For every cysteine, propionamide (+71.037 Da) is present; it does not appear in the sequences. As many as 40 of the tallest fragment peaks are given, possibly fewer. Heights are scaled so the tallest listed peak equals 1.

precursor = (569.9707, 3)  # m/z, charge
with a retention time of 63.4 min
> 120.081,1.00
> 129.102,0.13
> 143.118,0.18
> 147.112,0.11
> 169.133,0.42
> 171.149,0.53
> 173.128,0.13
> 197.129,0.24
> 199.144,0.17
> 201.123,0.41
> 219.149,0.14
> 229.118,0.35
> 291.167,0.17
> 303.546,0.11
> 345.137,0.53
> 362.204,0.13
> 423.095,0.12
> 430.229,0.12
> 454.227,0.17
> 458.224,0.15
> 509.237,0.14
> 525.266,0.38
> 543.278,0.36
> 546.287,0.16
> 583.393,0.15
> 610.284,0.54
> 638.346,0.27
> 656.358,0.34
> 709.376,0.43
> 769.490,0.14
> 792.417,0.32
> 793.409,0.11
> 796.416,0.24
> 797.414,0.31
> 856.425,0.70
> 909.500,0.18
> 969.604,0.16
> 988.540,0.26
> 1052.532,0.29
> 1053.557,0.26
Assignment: VVTDQIPVFVTM(+15.99)SQK, probability 0.99
Elemental formula: C76H126N18O24S
Calculated monoisotopic mass: 1706.8913 Da
Precursor mass error: -0.6 ppm
Cleavages seen: 8 of 14
Protein match: Transmembrane glycoprotein NMB (GPNMB, A0AAA9T0T2)
Protein's organism: Bos taurus
Cleavage: one end was not made by the enzyme
Order taken from the database: T3-Q5, P7-V8, F9-V10, S13-Q14
Peaks accounted for: 147.112 [y1] | 362.204 [y3] | 509.237 [y4] | 610.284 [y5] | 856.425 [y7] | 1052.532 [y9] | 199.144 [b2] | 543.278 [b5] | 656.358 [b6] | 129.102 [y1-H2O] | 546.287 [y5-CH4SO] | 988.540 [y9-CH4SO] | 796.416 [y14-NH3^2] | 525.266 [b5-H2O] | 638.346 [b6-H2O] | 171.149 [a2] | 169.133 [PV-CO internal] | 173.128 [VT-CO internal] | 197.129 [PV internal] | 201.123 [VT internal] | 345.137 [TDQ internal] | 454.227 [DQIP internal] | 458.224 [TDQI internal] | 120.081 [F immonium]

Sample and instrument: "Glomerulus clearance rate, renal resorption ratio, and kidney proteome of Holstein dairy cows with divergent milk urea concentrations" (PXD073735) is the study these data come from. Sample from Bos taurus. Sample details: strain: German Holstein; material: kidney cortex and medulla; medium: total mixed ration, 15% crude protein. Peptides were produced with trypsin as the protease. Measured on Q Exactive HF.